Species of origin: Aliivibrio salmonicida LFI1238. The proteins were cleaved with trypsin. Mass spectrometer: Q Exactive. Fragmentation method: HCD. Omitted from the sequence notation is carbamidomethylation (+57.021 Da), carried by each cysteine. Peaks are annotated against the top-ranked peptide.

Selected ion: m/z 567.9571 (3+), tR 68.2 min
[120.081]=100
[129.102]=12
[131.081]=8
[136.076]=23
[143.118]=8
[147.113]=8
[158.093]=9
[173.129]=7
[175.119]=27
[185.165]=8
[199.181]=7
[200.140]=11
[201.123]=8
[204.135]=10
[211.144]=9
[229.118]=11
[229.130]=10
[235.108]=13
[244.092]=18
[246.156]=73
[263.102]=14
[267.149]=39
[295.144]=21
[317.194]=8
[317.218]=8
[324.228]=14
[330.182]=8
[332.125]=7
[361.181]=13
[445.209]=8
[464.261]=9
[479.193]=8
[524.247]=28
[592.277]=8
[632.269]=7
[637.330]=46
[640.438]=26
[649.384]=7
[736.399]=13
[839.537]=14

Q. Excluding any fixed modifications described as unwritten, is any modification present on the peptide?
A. No.

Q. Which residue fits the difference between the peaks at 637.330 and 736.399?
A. The gap is 99.069, which matches valine (V), residue mass 99.068.

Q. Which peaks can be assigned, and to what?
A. [(175.119, "y1"), (246.156, "y2"), (361.181, "y3"), (524.247, "y4"), (637.330, "y5"), (736.399, "y6"), (263.102, "b2"), (158.093, "y1-17"), (229.130, "y2-17"), (479.193, "b4-18"), (592.277, "b5-18"), (235.108, "a2"), (173.129, "int(SI-28)"), (201.123, "int(SI)"), (229.118, "int(LD)"), (244.092, "int(DQ)"), (120.081, "imm(F)"), (136.076, "imm(Y)")]

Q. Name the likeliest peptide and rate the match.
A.
1. FDFSILDQVIYDAR 99%